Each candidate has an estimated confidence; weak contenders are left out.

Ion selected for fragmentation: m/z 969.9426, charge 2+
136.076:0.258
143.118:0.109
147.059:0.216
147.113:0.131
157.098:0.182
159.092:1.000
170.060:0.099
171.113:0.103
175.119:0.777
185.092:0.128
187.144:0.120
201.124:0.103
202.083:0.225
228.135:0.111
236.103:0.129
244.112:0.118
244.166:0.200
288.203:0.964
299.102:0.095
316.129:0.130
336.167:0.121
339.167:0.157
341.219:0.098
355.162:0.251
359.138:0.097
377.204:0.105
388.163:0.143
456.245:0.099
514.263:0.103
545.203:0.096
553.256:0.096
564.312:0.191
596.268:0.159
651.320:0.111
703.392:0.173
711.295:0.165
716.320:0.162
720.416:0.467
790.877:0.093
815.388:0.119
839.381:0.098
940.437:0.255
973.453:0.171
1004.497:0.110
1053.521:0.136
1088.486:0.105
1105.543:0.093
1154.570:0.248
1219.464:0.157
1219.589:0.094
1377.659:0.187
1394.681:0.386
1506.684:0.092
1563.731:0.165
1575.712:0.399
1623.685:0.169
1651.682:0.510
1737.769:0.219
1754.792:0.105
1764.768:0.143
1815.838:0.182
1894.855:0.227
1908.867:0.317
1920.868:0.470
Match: SPC[Propionamide]GEGTNTWDRFELR - uncertain
Neutral mass: 1937.871 Da
Labelled peaks:
136.076:0.258 = unassigned
143.118:0.109 = unassigned
147.059:0.216 = unassigned
147.113:0.131 = unassigned
157.098:0.182 = a2
159.092:1.000 = W immonium
170.060:0.099 = unassigned
171.113:0.103 = unassigned
175.119:0.777 = y1
185.092:0.128 = b2
187.144:0.120 = unassigned
201.124:0.103 = unassigned
202.083:0.225 = unassigned
228.135:0.111 = unassigned
236.103:0.129 = unassigned
244.112:0.118 = unassigned
244.166:0.200 = unassigned
288.203:0.964 = y2
299.102:0.095 = unassigned
316.129:0.130 = unassigned
336.167:0.121 = unassigned
339.167:0.157 = unassigned
341.219:0.098 = unassigned
355.162:0.251 = unassigned
359.138:0.097 = b3
377.204:0.105 = unassigned
388.163:0.143 = unassigned
456.245:0.099 = unassigned
514.263:0.103 = unassigned
545.203:0.096 = b5
553.256:0.096 = unassigned
564.312:0.191 = y4
596.268:0.159 = unassigned
651.320:0.111 = unassigned
703.392:0.173 = y5-NH3
711.295:0.165 = unassigned
716.320:0.162 = unassigned
720.416:0.467 = y5
790.877:0.093 = y13++
815.388:0.119 = unassigned
839.381:0.098 = unassigned
940.437:0.255 = unassigned
973.453:0.171 = unassigned
1004.497:0.110 = y7-NH3
1053.521:0.136 = unassigned
1088.486:0.105 = unassigned
1105.543:0.093 = y8-NH3
1154.570:0.248 = unassigned
1219.464:0.157 = b11
1219.589:0.094 = y9-NH3
1377.659:0.187 = y11-NH3
1394.681:0.386 = y11
1506.684:0.092 = unassigned
1563.731:0.165 = y13-NH3
1575.712:0.399 = unassigned
1623.685:0.169 = a14
1651.682:0.510 = b14
1737.769:0.219 = y14-NH3
1754.792:0.105 = y14
1764.768:0.143 = b15
1815.838:0.182 = unassigned
1894.855:0.227 = unassigned
1908.867:0.317 = unassigned
1920.868:0.470 = unassigned

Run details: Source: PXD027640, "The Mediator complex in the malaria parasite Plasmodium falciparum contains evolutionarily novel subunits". Source species: Plasmodium falciparum 3D7. Sample conditions: strain: 3D7; genotype: PfMed31 HA-tagged; treatment: bait: PfMed31-HA. The proteins underwent trypsin digestion. The experiment used Q Exactive as its mass spectrometer.